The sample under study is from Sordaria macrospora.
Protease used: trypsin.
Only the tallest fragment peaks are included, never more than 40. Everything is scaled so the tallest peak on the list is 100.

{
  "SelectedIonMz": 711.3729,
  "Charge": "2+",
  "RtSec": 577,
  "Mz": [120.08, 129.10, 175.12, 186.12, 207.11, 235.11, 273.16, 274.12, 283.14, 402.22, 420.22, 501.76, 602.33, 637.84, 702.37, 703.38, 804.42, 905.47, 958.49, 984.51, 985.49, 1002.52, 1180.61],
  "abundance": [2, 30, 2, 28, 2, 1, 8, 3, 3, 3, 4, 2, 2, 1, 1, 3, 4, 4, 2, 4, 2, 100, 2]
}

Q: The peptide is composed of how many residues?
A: Residue count: 13.

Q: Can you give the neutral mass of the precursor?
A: M = (m/z − 1.00728) × 2 = 1420.731 Da.

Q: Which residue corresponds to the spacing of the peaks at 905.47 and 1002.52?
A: Delta = 97.05; match: proline (P) (residue mass 97.05).

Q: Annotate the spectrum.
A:
  175.12 y1
  602.33 y5
  703.38 y6
  804.42 y7
  905.47 y8
  1002.52 y9
  501.76 y9(2+)
  637.84 y12(2+)
  235.11 b2
  420.22 b4
  984.51 y9-H2O
  985.49 y9-NH3
  274.12 b3-H2O
  402.22 b4-H2O
  207.11 a2
  702.37 prec-H2O(2+)
  186.12 int. GK
  273.16 int. SGK
  120.08 F immonium

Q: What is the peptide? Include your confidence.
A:
1. FSGKPTTTAEQVR - confident

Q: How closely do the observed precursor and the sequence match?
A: A theoretical m/z of 711.3728 puts the error at +0.1 ppm.

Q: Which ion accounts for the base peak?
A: The m/z 1002.52 peak is y9, meaning the last 9 residues (PTTTAEQVR), charge 1+.

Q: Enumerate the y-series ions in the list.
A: y1, y5, y6, y7, y8, y9 and y12.

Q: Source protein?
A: Adenylate kinase (ADK1, A0A8S9A1C4), residues 30 to 42.